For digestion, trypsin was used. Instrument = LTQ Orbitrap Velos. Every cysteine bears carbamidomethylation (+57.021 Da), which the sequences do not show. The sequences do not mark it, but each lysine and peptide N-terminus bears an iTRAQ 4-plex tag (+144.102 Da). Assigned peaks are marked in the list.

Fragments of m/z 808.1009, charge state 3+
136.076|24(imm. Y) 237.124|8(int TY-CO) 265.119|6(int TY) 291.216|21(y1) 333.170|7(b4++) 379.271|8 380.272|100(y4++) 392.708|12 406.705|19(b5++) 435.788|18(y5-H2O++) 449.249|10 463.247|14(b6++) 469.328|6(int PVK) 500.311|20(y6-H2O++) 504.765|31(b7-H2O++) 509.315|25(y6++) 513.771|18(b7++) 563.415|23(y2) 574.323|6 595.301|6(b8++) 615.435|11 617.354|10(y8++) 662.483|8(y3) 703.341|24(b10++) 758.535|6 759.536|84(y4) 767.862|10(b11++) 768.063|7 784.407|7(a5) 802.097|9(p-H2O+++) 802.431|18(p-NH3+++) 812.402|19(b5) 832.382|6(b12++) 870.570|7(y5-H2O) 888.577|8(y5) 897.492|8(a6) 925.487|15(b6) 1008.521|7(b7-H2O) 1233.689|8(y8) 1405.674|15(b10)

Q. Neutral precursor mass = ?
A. It is 2421.281 Da, since (m/z − 1.00728) × 3 gives that value.

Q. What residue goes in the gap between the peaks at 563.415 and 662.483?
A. Gap: 99.068 | Match: valine (V) | Residue mass: 99.068

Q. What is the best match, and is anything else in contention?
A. RGFCFITYTDEEPVKK, probability 99%

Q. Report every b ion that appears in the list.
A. b4, b5, b6, b7, b8, b10, b11 and b12.

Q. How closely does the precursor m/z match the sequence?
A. Calc. m/z 808.0982, error +3.3 ppm.

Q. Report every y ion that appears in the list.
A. y1, y2, y3, y4, y5, y6 and y8.

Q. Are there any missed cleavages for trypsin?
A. 2, on the C-terminal side of R1 and K15.